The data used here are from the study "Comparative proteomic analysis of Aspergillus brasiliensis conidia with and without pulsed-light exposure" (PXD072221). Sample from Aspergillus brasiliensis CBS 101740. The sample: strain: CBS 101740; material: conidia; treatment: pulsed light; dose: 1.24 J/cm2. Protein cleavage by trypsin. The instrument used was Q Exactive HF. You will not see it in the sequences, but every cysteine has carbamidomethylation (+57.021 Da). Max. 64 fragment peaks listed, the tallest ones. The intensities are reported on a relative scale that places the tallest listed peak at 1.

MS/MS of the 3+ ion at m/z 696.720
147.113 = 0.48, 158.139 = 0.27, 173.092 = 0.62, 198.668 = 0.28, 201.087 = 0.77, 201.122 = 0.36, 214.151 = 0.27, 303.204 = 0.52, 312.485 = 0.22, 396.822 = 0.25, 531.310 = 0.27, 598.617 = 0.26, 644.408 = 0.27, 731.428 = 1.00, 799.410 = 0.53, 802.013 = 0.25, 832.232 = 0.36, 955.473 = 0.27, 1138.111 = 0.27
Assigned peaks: [(147.113, "y(1)+ +K"), (303.204, "y(3)+ +GV"), (531.310, "y(5)+ +LD"), (644.408, "y(6)+ +L"), (731.428, "y(7)+ +S"), (201.087, "b(2)+ +AE"), (799.410, "b(7)+"), (173.092, "a(2)+"), (201.122, "int(LS)")]
Call: AELEKLDLSSGTLSLLDGVK (prob. 90%)
Elemental formula: C91H158N22O33 | Explained intensity: 64% | Backbone bonds with an ion: 7 of 19 | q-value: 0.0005 | Protein match: Proteasome subunit alpha type (ASPBRDRAFT_56558, A0A1L9UGN8) | Location: 201-220 | Taxon: Aspergillus brasiliensis | Measured neutral mass: 2087.138 Da